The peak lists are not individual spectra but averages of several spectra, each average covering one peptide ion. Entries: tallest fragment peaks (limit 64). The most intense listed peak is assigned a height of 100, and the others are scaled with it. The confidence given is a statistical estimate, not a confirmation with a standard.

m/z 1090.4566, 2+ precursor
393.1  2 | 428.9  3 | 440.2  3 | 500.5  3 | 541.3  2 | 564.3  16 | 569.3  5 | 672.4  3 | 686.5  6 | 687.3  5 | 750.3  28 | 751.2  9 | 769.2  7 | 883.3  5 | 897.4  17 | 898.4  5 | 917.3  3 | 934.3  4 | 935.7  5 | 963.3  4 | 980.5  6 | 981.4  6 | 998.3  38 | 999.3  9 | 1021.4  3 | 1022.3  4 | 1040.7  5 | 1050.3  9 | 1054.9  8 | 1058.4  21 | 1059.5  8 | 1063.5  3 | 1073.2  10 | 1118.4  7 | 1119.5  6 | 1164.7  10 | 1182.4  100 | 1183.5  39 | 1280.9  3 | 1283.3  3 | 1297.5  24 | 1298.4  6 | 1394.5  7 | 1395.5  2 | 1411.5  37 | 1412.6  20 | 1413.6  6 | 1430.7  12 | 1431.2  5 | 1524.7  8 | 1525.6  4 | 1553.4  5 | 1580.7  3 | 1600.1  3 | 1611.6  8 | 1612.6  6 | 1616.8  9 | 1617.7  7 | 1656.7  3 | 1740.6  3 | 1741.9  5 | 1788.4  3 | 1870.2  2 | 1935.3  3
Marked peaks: 393.1 -> y3, 440.2 -> b3, 541.3 -> a4, 564.3 -> y5, 569.3 -> b4, 750.3 -> y6, 769.2 -> b6, 883.3 -> b7, 897.4 -> y7, 898.4 -> y7 13C, 998.3 -> y8 or b8, 1182.4 -> y10 or b10, 1283.3 -> b11, 1297.5 -> y11, 1298.4 -> y11 13C, 1394.5 -> y12-17, 1395.5 -> y12-17 13C, 1411.5 -> y12, 1430.7 -> b12, 1524.7 -> y13, 1525.6 -> y13 13C, 1611.6 -> y14, 1612.6 -> y14 13C, 1616.8 -> b13, 1617.7 -> b13 13C, 1656.7 -> b14-17, 1740.6 -> y15
Proposed peptide: M(ox)YEESINDPSTFWGNM(ox)AR - 0.99
PTMs: oxidation on M1 and oxidation on M16 | Molecular formula: C93H134N24O33S2 | Calculated mass: 2178.8987 Da | Matched intensity: 59% | Bonds covered: 9 of 17 | Protein's organism: Schizosaccharomyces pombe | Stretches of unproven order: M1-E3, D8-T11, G14-N15, M16-R18

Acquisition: The biological source of the sample is Schizosaccharomyces pombe. Peptide fragmentation: CID. Fragment tolerance: 0.5 m/z.